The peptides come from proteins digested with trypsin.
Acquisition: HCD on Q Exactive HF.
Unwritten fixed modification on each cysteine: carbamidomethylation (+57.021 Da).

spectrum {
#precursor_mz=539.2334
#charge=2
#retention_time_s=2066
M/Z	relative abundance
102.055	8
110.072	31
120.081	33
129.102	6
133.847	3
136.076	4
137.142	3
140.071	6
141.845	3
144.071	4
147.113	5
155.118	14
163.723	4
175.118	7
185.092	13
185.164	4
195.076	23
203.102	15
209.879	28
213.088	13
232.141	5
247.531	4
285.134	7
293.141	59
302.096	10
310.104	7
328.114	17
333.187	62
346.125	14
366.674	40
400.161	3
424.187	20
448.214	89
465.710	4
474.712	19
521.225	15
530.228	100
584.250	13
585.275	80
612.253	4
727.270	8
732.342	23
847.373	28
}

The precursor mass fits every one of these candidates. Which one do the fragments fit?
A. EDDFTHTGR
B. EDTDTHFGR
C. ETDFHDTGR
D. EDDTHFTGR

Answer C: ETDFHDTGR. How many b and y ions does each candidate match? 4 for A, 6 for B, 12 for C and 4 for D.

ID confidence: 99%
Peak identities: [(102.055, "a1"), (110.072, "imm(H)"), (120.081, "imm(F)"), (175.118, "y1"), (203.102, "a2"), (213.088, "b2-H2O"), (232.141, "y2"), (285.134, "int FH"), (293.141, "y5++"), (328.114, "b3-H2O"), (333.187, "y3"), (346.125, "b3"), (366.674, "y6++"), (400.161, "int DFH"), (424.187, "y7++"), (448.214, "y4"), (465.710, "y8-H2O++"), (474.712, "y8++"), (530.228, "parent-H2O++"), (585.275, "y5"), (727.270, "b6-H2O"), (732.342, "y6"), (847.373, "y7")]